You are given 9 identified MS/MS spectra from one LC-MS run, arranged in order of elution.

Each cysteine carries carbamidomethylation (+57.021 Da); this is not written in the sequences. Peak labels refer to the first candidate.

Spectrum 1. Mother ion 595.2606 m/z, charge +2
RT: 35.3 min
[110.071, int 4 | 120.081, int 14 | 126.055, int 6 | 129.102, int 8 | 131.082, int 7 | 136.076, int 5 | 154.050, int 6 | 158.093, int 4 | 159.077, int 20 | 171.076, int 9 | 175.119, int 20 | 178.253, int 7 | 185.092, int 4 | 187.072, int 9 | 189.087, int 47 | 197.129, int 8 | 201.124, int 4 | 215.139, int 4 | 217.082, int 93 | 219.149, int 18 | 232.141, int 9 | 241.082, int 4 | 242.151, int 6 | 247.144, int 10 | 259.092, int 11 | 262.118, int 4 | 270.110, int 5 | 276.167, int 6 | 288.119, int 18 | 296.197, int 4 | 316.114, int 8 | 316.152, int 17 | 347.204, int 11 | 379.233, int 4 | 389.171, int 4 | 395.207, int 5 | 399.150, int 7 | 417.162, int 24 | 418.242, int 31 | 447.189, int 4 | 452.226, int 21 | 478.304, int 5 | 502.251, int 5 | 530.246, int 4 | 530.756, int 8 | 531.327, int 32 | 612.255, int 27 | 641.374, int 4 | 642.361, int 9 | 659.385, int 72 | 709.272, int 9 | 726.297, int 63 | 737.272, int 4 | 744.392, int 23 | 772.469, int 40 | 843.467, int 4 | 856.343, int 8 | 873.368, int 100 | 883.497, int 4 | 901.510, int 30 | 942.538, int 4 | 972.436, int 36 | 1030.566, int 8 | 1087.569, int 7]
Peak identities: y1 175.119, y2 232.141, y3 395.207, y4 452.226, y5 612.255, y6 726.297, y7 873.368, y8 972.436, b2 217.082, b3 316.152, y1-NH3 158.093, y6-NH3 709.272, y7-NH3 856.343, a2 189.087, int(VF-CO) 219.149, int(VF) 247.144, int(FN) 262.118, imm F 120.081, imm Y 136.076
Sequence: SEVFNCGYGR picked at isotope +1
Probability correct: 0.99
Not ruled out: none
Calculated mass: 1187.5030 Da
Bonds covered: 8 of 9

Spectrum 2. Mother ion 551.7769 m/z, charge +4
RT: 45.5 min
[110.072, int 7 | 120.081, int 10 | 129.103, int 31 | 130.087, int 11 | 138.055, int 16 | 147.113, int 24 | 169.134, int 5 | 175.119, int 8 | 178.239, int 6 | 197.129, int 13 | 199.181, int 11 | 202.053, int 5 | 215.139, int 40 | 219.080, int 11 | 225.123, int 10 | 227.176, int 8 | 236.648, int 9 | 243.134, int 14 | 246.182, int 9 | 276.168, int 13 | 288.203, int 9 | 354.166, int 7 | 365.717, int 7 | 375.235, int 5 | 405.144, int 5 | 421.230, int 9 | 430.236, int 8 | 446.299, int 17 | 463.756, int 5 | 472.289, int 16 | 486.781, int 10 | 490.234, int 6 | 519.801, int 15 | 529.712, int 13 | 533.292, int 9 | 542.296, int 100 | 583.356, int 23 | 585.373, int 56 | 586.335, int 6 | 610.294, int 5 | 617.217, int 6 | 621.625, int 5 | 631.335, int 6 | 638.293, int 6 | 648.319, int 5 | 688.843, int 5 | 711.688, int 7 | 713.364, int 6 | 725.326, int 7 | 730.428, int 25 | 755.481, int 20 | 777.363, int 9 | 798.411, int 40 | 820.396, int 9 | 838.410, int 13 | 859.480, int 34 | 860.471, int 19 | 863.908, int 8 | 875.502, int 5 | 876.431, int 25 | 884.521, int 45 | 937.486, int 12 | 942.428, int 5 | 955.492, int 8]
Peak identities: y1 175.119, y2 276.168, y3 375.235, y4 472.289, y4 2+ 236.648, y5 586.335, y7 798.411, y8 2+ 463.756, y11 2+ 631.335, y11 3+ 421.230, y12 2+ 688.843, y16 3+ 621.625, b9 942.428, b17 3+ 610.294, imm H 110.072, imm F 120.081
Sequence: AGLVHGYEDSTFKPDNPVTR picked at isotope +1
Probability correct: 0.99
Not ruled out: none
Calculated mass: 2202.0705 Da
Bonds covered: 10 of 19

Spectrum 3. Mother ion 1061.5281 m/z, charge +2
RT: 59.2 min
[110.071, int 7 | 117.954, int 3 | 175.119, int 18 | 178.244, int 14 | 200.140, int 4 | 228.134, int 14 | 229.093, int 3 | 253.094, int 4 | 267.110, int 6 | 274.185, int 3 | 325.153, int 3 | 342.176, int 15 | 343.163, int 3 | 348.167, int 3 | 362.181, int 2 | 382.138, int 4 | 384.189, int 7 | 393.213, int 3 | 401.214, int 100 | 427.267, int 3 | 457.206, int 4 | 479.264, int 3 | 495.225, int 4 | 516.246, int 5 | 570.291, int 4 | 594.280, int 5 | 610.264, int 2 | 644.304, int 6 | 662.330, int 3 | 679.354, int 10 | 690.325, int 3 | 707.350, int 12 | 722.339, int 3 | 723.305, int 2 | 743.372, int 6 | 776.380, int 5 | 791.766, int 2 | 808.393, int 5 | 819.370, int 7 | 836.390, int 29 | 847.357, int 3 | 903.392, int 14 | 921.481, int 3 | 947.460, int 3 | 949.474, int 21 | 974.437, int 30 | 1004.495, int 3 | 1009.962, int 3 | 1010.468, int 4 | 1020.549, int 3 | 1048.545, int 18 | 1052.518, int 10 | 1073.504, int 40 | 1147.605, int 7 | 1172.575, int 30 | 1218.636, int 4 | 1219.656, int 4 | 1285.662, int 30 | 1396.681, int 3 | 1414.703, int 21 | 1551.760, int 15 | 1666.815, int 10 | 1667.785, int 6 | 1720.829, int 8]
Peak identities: y1 175.119, y3 401.214, y4 516.246, y5 644.304, y6 743.372, y7 903.392, y8 974.437, y9 1073.504, y10 1172.575, y11 1285.662, y12 1414.703, y13 1551.760, y13 2+ 776.380, y14 1666.815, y16 2+ 947.460, y17 2+ 1004.495, b2 228.134, b3 342.176, b5 570.291, b6 707.350, b7 836.390, b8 949.474, b9 1048.545, b10 1147.605, b11 1218.636, b15 1720.829, y3-NH3 384.189, y12-H2O 1396.681, b3-NH3 325.153, b6-NH3 690.325, b7-NH3 819.370, a2 200.140, a6 679.354, a7 808.393, a8 921.481, a9 1020.549, parent-NH3 2+ 1052.518, int(NN) 229.093, int(DH) 253.094, int(HE) 267.110, int(NLD) 343.163, int(DHE) 382.138, int(NNLD) 457.206, int(HELV) 479.264, imm H 110.071
Sequence: INNLDHELVVACVQDPER picked at isotope +1
Probability correct: 0.99
Not ruled out: none
Calculated mass: 2120.0321 Da
Bonds covered: 16 of 17
Protein match: Xylose isomerase (Moth_2026, Q2RGW7)

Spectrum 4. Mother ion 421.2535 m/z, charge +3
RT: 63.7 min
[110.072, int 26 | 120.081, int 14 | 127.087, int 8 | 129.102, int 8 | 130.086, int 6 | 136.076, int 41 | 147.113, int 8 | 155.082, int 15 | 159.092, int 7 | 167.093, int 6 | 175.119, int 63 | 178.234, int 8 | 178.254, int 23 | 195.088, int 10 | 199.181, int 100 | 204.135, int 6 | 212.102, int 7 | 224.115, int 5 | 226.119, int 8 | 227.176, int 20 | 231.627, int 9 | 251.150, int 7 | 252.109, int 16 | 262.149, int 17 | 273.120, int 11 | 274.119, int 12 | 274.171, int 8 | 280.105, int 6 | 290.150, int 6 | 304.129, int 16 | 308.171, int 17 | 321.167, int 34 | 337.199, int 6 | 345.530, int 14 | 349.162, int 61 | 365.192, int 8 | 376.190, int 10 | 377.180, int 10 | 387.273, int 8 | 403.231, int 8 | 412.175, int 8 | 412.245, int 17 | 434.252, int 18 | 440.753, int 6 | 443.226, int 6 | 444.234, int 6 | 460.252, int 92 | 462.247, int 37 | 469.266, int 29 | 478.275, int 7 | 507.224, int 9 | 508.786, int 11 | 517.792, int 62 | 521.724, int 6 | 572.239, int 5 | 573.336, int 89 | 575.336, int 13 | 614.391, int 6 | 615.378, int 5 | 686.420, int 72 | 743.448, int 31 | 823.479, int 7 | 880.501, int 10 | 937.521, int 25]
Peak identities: y1 175.119, y2 290.150, y3 403.231, y4 460.252, y5 573.336, y6 686.420, y7 823.479, y7 2+ 412.245, y8 880.501, y8 2+ 440.753, y9 937.521, y9 2+ 469.266, y10 2+ 517.792, y10 3+ 345.530, b2 227.176, b6 575.336, y2-NH3 273.120, y4-NH3 443.226, y10-H2O 2+ 508.786, a2 199.181, int(PG-CO) 127.087, int(PG) 155.082, int(GH-CO) 167.093, int(GH) 195.088, int(PGG) 212.102, int(HL) 251.150, int(GGH) 252.109, int(GHL) 308.171, int(PGGH) 349.162, int(GGHL) 365.192, int(PGGHL) 462.247, imm H 110.072
Sequence: LLPGGHLLGLDR picked at isotope +1
Probability correct: 0.99
Not ruled out: none
Calculated mass: 1259.7350 Da
Bonds covered: 10 of 11

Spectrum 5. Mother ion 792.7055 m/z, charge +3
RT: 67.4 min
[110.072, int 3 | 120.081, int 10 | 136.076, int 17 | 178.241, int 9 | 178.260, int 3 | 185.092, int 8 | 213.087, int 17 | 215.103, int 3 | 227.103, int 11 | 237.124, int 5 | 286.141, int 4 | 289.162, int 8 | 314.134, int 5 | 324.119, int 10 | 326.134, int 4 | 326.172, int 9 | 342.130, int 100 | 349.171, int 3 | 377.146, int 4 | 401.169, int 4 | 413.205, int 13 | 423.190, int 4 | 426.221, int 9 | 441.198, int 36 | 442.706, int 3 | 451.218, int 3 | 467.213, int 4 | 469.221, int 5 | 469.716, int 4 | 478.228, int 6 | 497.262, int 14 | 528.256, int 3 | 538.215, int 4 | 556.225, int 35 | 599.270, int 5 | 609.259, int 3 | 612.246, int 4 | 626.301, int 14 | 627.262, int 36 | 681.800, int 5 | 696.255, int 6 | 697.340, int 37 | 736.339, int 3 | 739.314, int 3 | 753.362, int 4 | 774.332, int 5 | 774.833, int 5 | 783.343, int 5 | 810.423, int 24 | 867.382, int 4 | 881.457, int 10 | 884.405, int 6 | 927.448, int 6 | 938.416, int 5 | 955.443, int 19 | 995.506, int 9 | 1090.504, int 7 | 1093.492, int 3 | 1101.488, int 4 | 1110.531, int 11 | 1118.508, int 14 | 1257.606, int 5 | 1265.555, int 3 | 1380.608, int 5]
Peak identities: y3 289.162, y4 426.221, y5 497.262, y6 626.301, y7 697.340, y7 2+ 349.171, y8 810.423, y9 881.457, y10 995.506, y11 1110.531, y12 1257.606, b4 528.256, b7 753.362, b8 884.405, b8 2+ 442.706, b9 955.443, b9 2+ 478.228, b10 1118.508, b12 1380.608, b14 2+ 783.343, y11-NH3 1093.492, b7-NH3 736.339, b8-NH3 867.382, b9-NH3 938.416, b9-H2O 2+ 469.221, b9-NH3 2+ 469.716, b10-NH3 1101.488, b12-H2O 2+ 681.800, b13-NH3 2+ 739.314, b14-H2O 2+ 774.332, b14-NH3 2+ 774.833, a9 927.448, a10 1090.504, int(FDN) 377.146, imm H 110.072, imm F 120.081, imm Y 136.076
Sequence: QENRPAGMAYFDNALAEAHGGR picked at isotope +1
Probability correct: 0.99
Not ruled out: none
Calculated mass: 2374.0873 Da
Bonds covered: 14 of 21

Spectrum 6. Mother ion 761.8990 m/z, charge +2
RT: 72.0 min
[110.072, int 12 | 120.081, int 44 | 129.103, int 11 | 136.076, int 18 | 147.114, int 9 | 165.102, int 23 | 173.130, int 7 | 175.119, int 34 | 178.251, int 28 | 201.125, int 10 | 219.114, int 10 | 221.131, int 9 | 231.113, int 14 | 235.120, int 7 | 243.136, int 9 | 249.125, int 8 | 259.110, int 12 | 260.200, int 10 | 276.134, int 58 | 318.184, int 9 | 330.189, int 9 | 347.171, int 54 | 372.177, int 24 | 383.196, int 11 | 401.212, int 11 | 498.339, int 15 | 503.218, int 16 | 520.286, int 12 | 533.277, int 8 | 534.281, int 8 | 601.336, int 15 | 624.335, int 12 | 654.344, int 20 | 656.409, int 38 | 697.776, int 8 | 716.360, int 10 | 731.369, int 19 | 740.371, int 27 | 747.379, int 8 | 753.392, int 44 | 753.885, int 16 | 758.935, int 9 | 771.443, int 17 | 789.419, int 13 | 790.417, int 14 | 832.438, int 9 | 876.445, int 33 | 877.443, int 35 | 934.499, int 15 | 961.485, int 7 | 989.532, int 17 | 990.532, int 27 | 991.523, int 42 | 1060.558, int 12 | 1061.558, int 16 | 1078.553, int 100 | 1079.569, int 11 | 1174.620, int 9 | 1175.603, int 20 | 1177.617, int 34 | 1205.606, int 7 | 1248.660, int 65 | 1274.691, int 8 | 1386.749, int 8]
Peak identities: y1 175.119, y5 601.336, y7 789.419, y8 876.445, y9 989.532, y10 1060.558, y11 1174.620, b2 249.125, b5 533.277, b2-H2O 231.113, b3-H2O 330.189, b7-NH3 716.360, a2 221.131, imm F 120.081, b5 M+1 534.281, y7 M+1 790.417, y8 M+1 877.443, y9 M+1 990.532, y10 M+1 1061.558
Sequence: FTVNALSSTPLTDR picked at isotope +1
Probability correct: 0.98
Not ruled out: none
Calculated mass: 1520.7835 Da
Bonds covered: 8 of 13

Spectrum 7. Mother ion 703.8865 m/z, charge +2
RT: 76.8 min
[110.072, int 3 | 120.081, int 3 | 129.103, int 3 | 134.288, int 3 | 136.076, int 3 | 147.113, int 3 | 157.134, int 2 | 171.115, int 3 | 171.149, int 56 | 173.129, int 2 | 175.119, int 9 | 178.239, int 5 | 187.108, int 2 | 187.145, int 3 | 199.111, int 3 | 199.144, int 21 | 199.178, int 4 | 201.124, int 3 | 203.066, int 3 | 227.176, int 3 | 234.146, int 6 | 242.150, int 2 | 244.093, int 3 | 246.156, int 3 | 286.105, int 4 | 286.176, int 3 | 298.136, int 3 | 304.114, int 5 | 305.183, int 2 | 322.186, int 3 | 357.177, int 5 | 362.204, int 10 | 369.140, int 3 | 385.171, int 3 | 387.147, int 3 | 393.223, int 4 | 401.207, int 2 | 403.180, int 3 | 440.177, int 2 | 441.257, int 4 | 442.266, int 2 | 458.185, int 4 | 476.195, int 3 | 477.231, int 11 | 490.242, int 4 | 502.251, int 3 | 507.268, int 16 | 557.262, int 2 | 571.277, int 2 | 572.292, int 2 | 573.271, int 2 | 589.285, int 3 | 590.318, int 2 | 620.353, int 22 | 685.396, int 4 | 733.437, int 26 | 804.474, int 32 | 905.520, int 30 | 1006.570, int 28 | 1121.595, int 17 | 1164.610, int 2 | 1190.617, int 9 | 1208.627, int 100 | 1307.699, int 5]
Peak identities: y1 175.119, y2 246.156, y3 393.223, y4 507.268, y5 620.353, y6 733.437, y7 804.474, y8 905.520, y9 1006.570, y10 1121.595, y11 1208.627, y12 1307.699, b2 199.144, b3 286.176, b4 401.207, b5 502.251, y4-NH3 490.242, y11-H2O 1190.617, a2 171.149, int(VS) 187.108, int(SN[Deamidated]) 203.066, int(LI) 227.176, int(SN[Deamidated]T-H2O) 286.105, int(SN[Deamidated]T) 304.114, int(VSN[Deamidated]T) 403.180, imm F 120.081
Sequence: VVSN[Deamidated]TTALINFAR
Probability correct: 0.99
Not ruled out: none
Calculated mass: 1405.7565 Da
Bonds covered: 12 of 12
Protein match: DUF3368 domain-containing protein (Moth_0319, Q2RLN6)

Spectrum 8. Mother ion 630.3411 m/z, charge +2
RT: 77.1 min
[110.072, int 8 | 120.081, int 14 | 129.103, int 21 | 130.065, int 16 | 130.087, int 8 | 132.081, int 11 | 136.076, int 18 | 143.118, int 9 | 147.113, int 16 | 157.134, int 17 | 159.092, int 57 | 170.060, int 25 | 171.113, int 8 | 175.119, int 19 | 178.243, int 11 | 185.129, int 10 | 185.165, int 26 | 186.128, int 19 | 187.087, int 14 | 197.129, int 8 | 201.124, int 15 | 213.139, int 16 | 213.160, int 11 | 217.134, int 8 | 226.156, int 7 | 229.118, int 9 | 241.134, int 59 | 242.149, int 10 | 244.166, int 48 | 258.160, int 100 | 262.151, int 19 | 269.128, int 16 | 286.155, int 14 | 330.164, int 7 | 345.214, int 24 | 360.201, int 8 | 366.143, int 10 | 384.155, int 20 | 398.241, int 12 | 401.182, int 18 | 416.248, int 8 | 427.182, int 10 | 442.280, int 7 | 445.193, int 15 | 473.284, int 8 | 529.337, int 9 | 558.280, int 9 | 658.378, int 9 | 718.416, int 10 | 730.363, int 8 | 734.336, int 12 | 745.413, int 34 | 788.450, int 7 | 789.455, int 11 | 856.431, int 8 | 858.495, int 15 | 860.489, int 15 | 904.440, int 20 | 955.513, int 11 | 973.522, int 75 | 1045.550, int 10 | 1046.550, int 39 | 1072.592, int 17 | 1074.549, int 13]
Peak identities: y1 147.113, y2 244.166, y3 345.214, y4 416.248, y5 529.337, y6 658.378, y7 745.413, y8 858.495, y9 973.522, y10 1072.592, b2 286.155, b3 401.182, y1-H2O 129.103, y1-NH3 130.087, y2-H2O 226.156, y4-H2O 398.241, y9-H2O 955.513, a2 258.160, int(IA-CO) 157.134, int(IA) 185.129, int(IS) 201.124, int(DI) 229.118, int(ISE) 330.164, int(DISE) 445.193, imm W 159.092
Sequence: WVDISEIATPK picked at isotope +1
Probability correct: 0.99
Not ruled out: none
Calculated mass: 1257.6605 Da
Bonds covered: 10 of 10

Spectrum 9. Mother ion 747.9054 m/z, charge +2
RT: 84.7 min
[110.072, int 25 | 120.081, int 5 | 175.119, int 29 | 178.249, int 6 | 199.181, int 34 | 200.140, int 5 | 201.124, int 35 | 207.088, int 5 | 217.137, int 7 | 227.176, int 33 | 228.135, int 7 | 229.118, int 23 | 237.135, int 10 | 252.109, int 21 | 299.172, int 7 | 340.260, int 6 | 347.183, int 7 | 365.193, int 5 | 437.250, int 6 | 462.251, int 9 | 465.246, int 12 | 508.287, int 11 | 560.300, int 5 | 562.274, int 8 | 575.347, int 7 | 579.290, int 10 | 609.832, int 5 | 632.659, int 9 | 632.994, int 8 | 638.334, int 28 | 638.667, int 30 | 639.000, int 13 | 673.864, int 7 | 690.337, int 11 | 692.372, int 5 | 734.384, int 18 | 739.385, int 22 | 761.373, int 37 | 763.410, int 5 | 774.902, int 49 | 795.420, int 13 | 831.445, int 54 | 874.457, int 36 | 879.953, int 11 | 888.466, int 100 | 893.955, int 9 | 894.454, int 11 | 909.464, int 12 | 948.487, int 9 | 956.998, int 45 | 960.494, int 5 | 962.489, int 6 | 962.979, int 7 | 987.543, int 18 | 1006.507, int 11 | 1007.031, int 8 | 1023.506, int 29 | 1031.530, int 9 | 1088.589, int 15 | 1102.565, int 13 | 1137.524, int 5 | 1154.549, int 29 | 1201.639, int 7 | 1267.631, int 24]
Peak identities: y1 175.119, y4 462.251, y7 795.420, y8 909.464, y9 1023.506, y10 1154.549, y11 1267.631, b2 227.176, b3 340.260, y10-NH3 1137.524, b7-NH3 739.385, a2 199.181
Sequence: IIIMNNGYLGMVR picked at isotope +1
Probability correct: 0.99
Not ruled out: none
Calculated mass: 1492.7894 Da
Bonds covered: 7 of 12

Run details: The sample was prepared from Moorella thermoacetica ATCC 39073. Conditions of this sample: strain: ATCC 39073. Protease used: trypsin. Setup: Orbitrap Fusion Lumos, HCD.